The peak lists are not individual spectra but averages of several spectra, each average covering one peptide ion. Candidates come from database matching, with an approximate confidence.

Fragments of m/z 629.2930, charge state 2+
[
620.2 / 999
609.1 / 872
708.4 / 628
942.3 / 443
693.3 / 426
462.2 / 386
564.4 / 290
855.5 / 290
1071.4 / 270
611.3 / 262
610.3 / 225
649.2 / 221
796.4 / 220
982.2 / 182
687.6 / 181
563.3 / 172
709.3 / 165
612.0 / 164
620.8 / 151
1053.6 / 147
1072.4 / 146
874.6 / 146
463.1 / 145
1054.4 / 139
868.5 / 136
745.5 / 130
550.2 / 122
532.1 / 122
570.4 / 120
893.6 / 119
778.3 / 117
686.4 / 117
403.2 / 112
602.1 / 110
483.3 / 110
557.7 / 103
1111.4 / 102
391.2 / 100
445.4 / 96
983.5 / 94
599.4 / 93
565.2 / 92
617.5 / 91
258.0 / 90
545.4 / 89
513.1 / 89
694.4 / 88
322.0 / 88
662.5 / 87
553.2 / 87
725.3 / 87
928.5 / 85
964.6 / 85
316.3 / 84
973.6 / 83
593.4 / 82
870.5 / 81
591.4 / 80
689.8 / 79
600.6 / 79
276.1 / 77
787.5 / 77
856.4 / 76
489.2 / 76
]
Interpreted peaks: 276.1 is y2 | 403.2 is b4 | 462.2 is y3 | 463.1 is y3 isotope | 532.1 is b5-H2O | 550.2 is b5 | 591.4 is y4-H2O | 609.1 is y4 | 620.2 is precursor-H2O^2+ | 649.2 is b6 | 708.4 is y5 | 709.3 is y5 isotope | 778.3 is b7-H2O | 796.4 is b7 | 855.5 is y6 | 856.4 is y6 isotope | 942.3 is y7 | 982.2 is b8 | 1071.4 is y8 | 1072.4 is y8 isotope | 1111.4 is b9
First choice: GEESFVFWEK
Probability correct: 99%
Could also be: none found
Calculated mass: 1256.5714 Da
Explained intensity: 52%
Backbone bonds with an ion: 8 of 9
Residues whose order the peaks leave open: G1-E2

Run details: Taxonomy: Schizosaccharomyces pombe. Fragmentation mode: CID. Fragments were measured at unit resolution, so match them within 0.5 m/z.